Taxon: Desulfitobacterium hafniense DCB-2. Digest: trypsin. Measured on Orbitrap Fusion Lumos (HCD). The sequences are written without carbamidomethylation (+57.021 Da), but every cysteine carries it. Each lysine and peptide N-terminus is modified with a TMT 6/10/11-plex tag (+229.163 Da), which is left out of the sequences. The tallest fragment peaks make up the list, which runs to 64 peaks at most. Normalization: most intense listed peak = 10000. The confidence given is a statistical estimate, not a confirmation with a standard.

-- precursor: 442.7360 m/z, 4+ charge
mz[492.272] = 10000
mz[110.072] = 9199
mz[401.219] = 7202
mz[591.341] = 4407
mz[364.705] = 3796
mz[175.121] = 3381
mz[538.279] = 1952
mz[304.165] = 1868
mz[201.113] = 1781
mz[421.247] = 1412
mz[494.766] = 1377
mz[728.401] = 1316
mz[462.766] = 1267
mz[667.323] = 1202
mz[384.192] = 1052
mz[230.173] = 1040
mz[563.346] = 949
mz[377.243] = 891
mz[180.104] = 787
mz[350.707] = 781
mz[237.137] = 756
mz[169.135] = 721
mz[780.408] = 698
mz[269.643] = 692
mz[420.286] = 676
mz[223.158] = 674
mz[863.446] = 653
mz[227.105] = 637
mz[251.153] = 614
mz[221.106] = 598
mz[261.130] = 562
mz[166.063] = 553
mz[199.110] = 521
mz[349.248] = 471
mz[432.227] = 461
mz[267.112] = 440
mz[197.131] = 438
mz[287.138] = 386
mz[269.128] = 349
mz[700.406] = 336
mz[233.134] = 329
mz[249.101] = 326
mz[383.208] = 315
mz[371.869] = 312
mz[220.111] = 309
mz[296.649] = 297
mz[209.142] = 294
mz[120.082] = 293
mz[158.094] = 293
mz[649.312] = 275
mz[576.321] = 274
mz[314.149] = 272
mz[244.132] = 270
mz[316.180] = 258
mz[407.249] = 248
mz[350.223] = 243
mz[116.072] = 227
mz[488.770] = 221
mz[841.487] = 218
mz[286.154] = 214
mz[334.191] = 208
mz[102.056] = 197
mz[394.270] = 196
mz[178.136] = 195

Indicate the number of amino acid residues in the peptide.
12 residues.

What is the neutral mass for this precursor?
The expression (m/z − 1.00728) × 4 evaluates to 1766.915 Da.

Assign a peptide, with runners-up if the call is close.
#1 FDVHLM[+15.9949]IEHPER, probability 99%

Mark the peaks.
175.121: y1+, 304.165: y2+, 401.219: y3+, 201.113: y3++, 538.279: y4+, 269.643: y4++, 667.323: y5+, 780.408: y6+, 377.243: b1+, 492.272: b2+, 591.341: b3+, 728.401: b4+, 364.705: b4++, 841.487: b5+, 421.247: b5++, 494.766: b6++, 158.094: y1-NH3+, 286.154: y2-H2O+, 287.138: y2-NH3+, 383.208: y3-H2O+, 384.192: y3-NH3+, 261.130: y4-NH3++, 649.312: y5-H2O+, 863.446: y7-CH4SO+, 349.248: a1+, 563.346: a3+, 700.406: a4+, 199.110: int. PE-CO, 209.142: int. VH-CO, 223.158: int. HL-CO, 227.105: int. PE, 237.137: int. VH, 249.101: int. EH-H2O, 251.153: int. HL, 267.112: int. EH, 350.223: int. VHL, 102.056: imm. E, 110.072: imm. H, 120.082: imm. F, 230.173: whole tag

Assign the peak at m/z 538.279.
You are looking at y4+ at m/z 538.279, which corresponds to the last 4 residues (HPER), charge 1+.

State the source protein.
Ribulose-phosphate 3-epimerase (rpe, B8FS70), residues 62 to 73.